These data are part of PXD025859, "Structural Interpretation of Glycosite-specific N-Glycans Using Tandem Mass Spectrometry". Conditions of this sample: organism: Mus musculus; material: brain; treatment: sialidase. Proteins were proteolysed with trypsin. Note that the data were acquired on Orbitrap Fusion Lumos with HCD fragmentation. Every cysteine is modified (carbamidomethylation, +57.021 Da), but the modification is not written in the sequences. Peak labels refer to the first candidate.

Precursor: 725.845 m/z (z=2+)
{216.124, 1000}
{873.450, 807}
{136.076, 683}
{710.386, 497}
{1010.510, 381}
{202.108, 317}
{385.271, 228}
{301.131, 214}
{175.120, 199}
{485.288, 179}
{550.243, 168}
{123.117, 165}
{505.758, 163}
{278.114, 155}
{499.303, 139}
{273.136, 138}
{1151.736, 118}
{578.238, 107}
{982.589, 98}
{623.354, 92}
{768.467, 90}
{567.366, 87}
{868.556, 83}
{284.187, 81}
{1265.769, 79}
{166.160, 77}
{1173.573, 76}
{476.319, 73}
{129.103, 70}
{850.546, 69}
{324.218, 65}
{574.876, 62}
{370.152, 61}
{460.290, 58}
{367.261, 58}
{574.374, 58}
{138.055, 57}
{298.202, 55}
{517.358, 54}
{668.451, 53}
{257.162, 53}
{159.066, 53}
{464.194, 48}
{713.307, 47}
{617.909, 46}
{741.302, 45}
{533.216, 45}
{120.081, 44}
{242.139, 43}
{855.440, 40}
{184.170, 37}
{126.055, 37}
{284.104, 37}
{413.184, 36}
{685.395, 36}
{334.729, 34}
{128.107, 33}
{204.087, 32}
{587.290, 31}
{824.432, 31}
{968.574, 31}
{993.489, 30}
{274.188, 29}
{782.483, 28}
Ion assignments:
- y1 +R, 175.120
- y2 +V, 274.188
- y4 +SV, 460.290
- y5 +Y, 623.354
- y6 +S, 710.386
- y7 +Y, 873.450
- y8 +H, 1010.510
- y8^2, 505.758
- y9 +Y, 1173.573
- y9^2, 587.290
- b3 +GGY, 278.114
- b5 +YH, 578.238
- b6 +Y, 741.302
- y2-NH3, 257.162
- y7-H2O, 855.440
- y8-NH3, 993.489
- a5, 550.243
- a6, 713.307
- int YH-CO, 273.136
- int YH, 301.131
- int YYH, 464.194
- Y immonium, 136.076
Best hit: GGYYHYSYSVVR [confident]
Intensity explained: 50%
Observed mass: 1449.675 Da
Cleavage: one end was not made by the enzyme
Stretches of unproven order: G1-Y3, S9-V10